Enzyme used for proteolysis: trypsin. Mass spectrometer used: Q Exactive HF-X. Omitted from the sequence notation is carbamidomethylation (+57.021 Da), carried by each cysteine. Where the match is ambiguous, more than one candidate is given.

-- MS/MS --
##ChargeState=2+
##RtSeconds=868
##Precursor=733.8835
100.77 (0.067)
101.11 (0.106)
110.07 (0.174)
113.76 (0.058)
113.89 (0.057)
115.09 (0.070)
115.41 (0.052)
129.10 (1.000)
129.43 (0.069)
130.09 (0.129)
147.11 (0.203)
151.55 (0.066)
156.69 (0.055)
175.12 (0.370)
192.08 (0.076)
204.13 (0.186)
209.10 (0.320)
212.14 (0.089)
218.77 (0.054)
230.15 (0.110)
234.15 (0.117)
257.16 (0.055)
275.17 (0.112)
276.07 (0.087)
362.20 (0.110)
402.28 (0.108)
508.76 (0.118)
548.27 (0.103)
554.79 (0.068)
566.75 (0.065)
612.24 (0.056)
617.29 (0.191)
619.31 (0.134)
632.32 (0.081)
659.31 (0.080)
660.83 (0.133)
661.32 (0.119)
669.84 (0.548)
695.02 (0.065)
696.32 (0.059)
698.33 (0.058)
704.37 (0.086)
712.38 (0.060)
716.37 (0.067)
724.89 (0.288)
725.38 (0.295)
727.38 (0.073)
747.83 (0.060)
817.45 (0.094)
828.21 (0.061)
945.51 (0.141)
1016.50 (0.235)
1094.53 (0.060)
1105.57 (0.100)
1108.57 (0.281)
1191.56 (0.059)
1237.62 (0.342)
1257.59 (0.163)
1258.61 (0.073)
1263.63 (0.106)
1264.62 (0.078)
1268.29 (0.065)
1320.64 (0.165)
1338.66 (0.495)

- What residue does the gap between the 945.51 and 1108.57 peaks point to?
  A residue mass of 163.06, that of tyrosine (Y), matches the observed gap of 163.06.

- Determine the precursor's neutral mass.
  First m/z − 1.00728, then × 2: 1465.752 Da.

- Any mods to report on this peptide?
  The answer is no.

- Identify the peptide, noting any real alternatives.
  * KTEYQLRGESAGK, probability 99%

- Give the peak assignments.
  101.11 = a(1), 129.10 = y(1)-H2O, 130.09 = y(1)-NH3, 147.11 = y(1), 204.13 = y(2), 212.14 = b(2)-H2O, 230.15 = b(2), 257.16 = y(3)-H2O, 275.17 = y(3), 362.20 = y(4), 548.27 = y(6), 554.79 = y(10)^2+, 619.31 = y(11)^2+, 632.32 = b(11)^2+, 660.83 = b(12)^2+, 661.32 = y(12)-NH3^2+, 669.84 = y(12)^2+, 704.37 = y(7), 724.89 = precursor-H2O^2+, 725.38 = precursor-NH3^2+, 817.45 = y(8), 945.51 = y(9), 1105.57 = b(9), 1108.57 = y(10), 1237.62 = y(11), 1263.63 = b(11), 1320.64 = b(12), 1338.66 = y(12)

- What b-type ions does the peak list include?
  b2, b9, b11 and b12.